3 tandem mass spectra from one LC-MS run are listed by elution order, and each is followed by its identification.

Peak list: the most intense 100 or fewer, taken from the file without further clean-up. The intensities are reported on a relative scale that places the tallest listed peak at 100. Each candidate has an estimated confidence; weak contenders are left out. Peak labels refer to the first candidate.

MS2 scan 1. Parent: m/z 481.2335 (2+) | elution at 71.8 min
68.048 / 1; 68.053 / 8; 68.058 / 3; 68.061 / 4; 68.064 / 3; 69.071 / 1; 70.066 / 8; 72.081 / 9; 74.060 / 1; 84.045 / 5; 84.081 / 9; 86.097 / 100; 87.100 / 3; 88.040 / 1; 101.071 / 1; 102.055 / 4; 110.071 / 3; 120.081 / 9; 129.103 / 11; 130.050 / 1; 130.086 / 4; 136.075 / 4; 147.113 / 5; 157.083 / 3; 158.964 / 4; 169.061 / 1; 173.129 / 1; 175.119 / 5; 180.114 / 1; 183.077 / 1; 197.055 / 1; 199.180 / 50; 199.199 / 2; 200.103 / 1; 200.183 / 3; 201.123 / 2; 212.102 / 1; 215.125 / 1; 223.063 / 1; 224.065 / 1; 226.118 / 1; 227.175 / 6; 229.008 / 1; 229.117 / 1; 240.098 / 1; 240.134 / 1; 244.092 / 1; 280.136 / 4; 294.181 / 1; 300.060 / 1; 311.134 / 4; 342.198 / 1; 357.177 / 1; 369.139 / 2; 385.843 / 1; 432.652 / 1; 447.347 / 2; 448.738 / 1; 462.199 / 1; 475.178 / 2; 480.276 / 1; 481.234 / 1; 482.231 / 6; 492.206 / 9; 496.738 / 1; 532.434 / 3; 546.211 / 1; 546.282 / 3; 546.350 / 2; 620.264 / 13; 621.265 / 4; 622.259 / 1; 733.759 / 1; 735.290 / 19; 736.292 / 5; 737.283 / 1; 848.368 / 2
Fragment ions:
ion	m/z
y1 +R	175.119
y4 +PC[+45.9877]A	492.206
y6 +GA	620.264
y7 +D	735.290
y8 +I	848.368
b2 +II	227.175
b3 +D	342.198
y4-NH3	475.178
y5-NH3	546.211
a2	199.180
p++	481.234
ID-CO internal	201.123
GAP internal	226.118
ID internal	229.117
DGA internal	244.092
IDGA internal	357.177
imm P	70.066
imm L/I	86.097
imm D	88.040
imm L/I 13C	87.100
a2 13C	200.183
y6 13C	621.265
y7 13C	736.292
ID: IIDGAPC[+45.9877]AR
Confidence: 90%

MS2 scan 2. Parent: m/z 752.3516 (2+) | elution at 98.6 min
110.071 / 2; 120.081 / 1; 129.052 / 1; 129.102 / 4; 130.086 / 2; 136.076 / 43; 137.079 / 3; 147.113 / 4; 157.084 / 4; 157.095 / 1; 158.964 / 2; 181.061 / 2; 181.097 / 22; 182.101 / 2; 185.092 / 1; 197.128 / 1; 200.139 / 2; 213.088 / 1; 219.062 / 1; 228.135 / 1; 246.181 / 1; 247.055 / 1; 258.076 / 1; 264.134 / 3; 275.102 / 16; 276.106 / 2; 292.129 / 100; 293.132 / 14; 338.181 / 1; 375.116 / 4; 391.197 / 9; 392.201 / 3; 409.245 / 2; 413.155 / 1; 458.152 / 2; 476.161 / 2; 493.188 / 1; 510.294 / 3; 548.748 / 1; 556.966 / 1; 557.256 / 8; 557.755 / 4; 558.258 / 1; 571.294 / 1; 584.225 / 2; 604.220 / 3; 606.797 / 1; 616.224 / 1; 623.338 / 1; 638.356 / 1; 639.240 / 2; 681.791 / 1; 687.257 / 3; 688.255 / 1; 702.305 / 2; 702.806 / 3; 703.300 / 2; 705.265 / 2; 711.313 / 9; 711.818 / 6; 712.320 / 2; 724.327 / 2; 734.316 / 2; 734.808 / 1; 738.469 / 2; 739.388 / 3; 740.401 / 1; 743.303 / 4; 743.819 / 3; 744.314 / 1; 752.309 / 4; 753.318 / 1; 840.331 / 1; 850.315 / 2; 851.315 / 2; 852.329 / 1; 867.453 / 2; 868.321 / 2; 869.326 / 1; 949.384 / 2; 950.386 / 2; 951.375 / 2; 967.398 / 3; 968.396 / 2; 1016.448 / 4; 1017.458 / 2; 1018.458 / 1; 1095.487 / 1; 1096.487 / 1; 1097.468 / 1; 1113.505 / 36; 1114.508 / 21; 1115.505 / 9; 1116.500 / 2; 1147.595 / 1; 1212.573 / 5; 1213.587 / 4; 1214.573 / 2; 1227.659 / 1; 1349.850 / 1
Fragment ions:
ion	m/z
y1 +K	147.113
y2 +V	246.181
y3 +Y	409.245
y4 +T	510.294
y5 +Q	638.356
y7 +QT	867.453
y8 +C[+45.9877]	1016.448
y9 +P	1113.505
y9++	557.256
y10 +V	1212.573
y10++	606.797
b2 +YQ	292.129
b3 +V	391.197
y1-H2O	129.102
y1-NH3	130.086
y9-H2O	1095.487
y9-NH3	1096.487
y9-NH3++	548.748
b2-NH3	275.102
a2	264.134
VP internal	197.128
QV-CO internal	200.139
PC[+45.9877]-CO internal	219.062
QV internal	228.135
PC[+45.9877] internal	247.055
PC[+45.9877]Q internal	375.116
PC[+45.9877]QT internal	476.161
PC[+45.9877]QTQ internal	604.220
PC[+45.9877]QTQT internal	705.265
imm Y	136.076
imm Y 13C	137.079
b2-NH3 13C	276.106
b2 13C	293.132
b3 13C	392.201
y9++ 13C	557.755
y9++ 13C2	558.258
y8 13C	1017.458
y8 13C2	1018.458
y9 13C	1114.508
y9 13C2	1115.505
y9 13C3	1116.500
ID: YQVPC[+45.9877]QTQTYVK
Confidence: 90%

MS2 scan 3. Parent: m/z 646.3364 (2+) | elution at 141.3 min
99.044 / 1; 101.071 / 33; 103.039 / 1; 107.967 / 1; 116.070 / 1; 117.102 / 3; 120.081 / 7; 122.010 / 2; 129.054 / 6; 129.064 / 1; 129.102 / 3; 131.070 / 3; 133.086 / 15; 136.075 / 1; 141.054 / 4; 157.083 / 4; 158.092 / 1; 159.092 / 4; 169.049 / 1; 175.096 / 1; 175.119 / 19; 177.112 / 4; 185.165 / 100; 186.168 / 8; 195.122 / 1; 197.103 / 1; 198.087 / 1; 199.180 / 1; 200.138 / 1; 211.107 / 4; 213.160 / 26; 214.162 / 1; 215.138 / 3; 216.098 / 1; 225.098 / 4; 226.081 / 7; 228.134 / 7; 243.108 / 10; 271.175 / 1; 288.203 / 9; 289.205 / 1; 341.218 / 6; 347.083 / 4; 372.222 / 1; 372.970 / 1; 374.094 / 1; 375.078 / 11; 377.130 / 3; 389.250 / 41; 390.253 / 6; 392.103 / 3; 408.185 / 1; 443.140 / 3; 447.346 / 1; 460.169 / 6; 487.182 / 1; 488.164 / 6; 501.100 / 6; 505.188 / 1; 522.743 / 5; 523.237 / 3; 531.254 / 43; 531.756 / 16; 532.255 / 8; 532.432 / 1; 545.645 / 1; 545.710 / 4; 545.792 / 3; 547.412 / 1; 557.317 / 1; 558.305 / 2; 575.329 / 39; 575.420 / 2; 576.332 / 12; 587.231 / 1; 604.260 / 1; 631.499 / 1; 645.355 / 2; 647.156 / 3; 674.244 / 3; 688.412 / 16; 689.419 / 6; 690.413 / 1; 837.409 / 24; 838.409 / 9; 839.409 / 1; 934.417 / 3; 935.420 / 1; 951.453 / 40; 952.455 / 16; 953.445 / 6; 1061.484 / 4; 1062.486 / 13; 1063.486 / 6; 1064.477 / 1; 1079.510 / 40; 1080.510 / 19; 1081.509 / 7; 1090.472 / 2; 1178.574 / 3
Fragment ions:
ion	m/z
y1 +R	175.119
y2 +L	288.203
y3 +T	389.250
y4 +W	575.329
y5 +L	688.412
y6 +C[+45.9877]	837.409
y7 +N	951.453
y8 +Q	1079.510
y9 +V	1178.574
b2 +LV	213.160
b3 +Q	341.218
b5 +NC[+45.9877]	604.260
y1-NH3	158.092
y2-NH3	271.175
y3-NH3	372.222
y4-H2O	557.317
y4-NH3	558.305
y8-NH3	1062.486
y8-H2O++	531.254
b5-NH3	587.231
a2	185.165
VQ-CO internal	200.138
TL internal	215.138
VQ internal	228.134
QN internal	243.108
NC[+45.9877]L internal	377.130
QNC[+45.9877] internal	392.103
QNC[+45.9877]L internal	505.188
imm Q	101.071
imm W	159.092
a2 13C	186.168
b2 13C	214.162
y2 13C	289.205
y3 13C	390.253
y8-H2O++ 13C	531.756
y8-H2O++ 13C2	532.255
y4 13C	576.332
y5 13C	689.419
y6 13C	838.409
y6 13C2	839.409
y7 13C	952.455
y8-NH3 13C	1063.486
y8 13C	1080.510
y8 13C2	1081.509
ID: LVQNC[+45.9877]LWTLR
Confidence: 90%

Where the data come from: For digestion, trypsin was used. Mass spectrometer Q Exactive, fragmentation HCD.